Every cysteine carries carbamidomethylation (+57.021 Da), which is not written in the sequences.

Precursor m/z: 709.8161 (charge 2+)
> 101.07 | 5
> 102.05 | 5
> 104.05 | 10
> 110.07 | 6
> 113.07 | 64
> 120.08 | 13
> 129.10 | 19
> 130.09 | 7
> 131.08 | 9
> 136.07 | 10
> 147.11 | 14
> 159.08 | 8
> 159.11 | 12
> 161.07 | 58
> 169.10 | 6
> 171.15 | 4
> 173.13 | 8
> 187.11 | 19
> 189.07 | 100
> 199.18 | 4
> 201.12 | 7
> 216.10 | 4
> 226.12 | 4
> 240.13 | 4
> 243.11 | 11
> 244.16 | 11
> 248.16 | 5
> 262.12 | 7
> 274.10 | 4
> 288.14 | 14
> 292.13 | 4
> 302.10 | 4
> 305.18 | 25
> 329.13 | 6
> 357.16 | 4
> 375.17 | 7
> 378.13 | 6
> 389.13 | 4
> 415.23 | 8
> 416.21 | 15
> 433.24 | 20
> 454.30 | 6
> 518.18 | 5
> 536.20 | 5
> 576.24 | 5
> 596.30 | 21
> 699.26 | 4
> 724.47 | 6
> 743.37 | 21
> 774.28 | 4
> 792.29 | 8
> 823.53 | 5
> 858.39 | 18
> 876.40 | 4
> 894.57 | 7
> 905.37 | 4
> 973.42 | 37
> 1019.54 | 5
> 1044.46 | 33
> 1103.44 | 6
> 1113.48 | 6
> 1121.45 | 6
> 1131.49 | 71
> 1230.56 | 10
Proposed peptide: GMVSADDFYQGTK
Conf.: 99%
PTMs: none | Elemental formula: C61H91N15O22S | Calculated mass: 1417.6184 Da | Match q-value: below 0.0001
Peak labels:
101.07 → Imm-Q
104.05 → Imm-M
120.08 → Imm-F
129.10 → y1-H2O
130.09 → y1-NH3
131.08 → int(SA-CO)
136.07 → Imm-Y
147.11 → y1
159.08 → int(SA)
159.11 → int(VS-CO)
161.07 → a2
169.10 → int(VS-H2O)
187.11 → int(VS)
189.07 → b2
248.16 → y2
274.10 → int(SAD)
288.14 → b3
292.13 → int(YQ)
302.10 → int(ADD)
305.18 → y3
357.16 → b4-H2O
375.17 → b4
378.13 → int(DDF)
389.13 → int(SADD)
415.23 → y4-H2O
416.21 → y4-NH3
433.24 → y4
596.30 → y5
743.37 → y6
858.39 → y7
973.42 → y8
1044.46 → y9
1113.48 → y10-H2O
1131.49 → y10
1230.56 → y11
Another precursor seems to contribute: RGSDECSIESIAVAAKPIPK, charge 3, m/z 710.04; its peaks: y2 244.16, y4 454.30, y7 724.47, b7 792.29, y8 823.53, y9 894.57, b8 905.37, b10 1121.45

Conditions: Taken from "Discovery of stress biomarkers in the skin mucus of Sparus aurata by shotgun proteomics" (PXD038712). The origin of the sample is Sparus aurata. Recorded for this sample: material: skin mucus; treatment: hypoxia. enzyme=trypsin. The data come from Q Exactive.